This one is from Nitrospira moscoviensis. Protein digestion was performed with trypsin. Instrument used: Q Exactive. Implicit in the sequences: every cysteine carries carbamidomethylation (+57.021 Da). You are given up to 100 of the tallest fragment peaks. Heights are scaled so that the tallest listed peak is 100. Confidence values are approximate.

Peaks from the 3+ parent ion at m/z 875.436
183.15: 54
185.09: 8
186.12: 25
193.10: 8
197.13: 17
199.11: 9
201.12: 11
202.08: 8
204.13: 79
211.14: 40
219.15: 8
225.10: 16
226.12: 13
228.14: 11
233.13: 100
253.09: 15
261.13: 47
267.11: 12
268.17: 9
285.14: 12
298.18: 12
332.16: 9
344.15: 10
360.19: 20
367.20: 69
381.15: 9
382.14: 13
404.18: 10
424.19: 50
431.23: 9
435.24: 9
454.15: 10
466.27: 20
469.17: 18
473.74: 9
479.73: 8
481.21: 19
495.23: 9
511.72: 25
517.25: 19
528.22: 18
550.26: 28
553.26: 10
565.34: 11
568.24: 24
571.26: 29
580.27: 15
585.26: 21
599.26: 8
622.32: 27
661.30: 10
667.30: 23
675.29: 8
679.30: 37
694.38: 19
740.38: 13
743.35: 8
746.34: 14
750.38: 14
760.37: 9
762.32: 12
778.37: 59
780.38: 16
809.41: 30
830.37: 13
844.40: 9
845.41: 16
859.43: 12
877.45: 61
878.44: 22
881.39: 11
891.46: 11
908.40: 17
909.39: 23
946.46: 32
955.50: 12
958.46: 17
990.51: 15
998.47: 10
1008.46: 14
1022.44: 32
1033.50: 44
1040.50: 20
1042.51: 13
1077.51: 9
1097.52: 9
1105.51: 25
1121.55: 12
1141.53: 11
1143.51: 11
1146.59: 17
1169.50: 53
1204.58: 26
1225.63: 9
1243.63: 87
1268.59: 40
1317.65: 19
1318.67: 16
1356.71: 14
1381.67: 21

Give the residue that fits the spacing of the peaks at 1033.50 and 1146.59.
The interval measures 113.09 and matches leucine or isoleucine (L/I), residue mass 113.08.

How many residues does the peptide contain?
Peptide length = 22 residues.

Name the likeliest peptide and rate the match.
M(ox)LYAFHENFVLPLSHDEVVYGK (near certain, 99%)

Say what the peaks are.
204.13 = y2, 367.20 = y3, 466.27 = y4, 565.34 = y5, 694.38 = y6, 809.41 = y7, 946.46 = y8, 473.74 = y8++, 1033.50 = y9, 517.25 = y9++, 1146.59 = y10, 1243.63 = y11, 622.32 = y11++, 1356.71 = y12, 261.13 = b2, 424.19 = b3, 495.23 = b4, 908.40 = b7, 1022.44 = b8, 511.72 = b8++, 1169.50 = b9, 585.26 = b9++, 1268.59 = b10, 1381.67 = b11, 186.12 = y2-H2O, 1225.63 = y11-H2O, 197.13 = b2-CH4SO, 360.19 = b3-CH4SO, 431.23 = b4-CH4SO, 844.40 = b7-CH4SO, 1105.51 = b9-CH4SO, 1204.58 = b10-CH4SO, 233.13 = a2, 183.15 = int LP-CO, 201.12 = int LS, 211.14 = int LP, 225.10 = int SH, 253.09 = int HD, 267.11 = int HE, 285.14 = int FH, 298.18 = int PLS, 344.15 = int DEV, 381.15 = int HEN, 382.14 = int HDE, 435.24 = int PLSH, 469.17 = int SHDE, 481.21 = int HDEV, 528.22 = int FHEN, 550.26 = int PLSHD

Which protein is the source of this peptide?
1,4-alpha-glucan branching enzyme GlgB (glgB, A0A0K2GH17), residues 428 to 449.

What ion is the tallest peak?
m/z 233.13 = a2; the first 2 residues (ML), charge 1+, minus CO.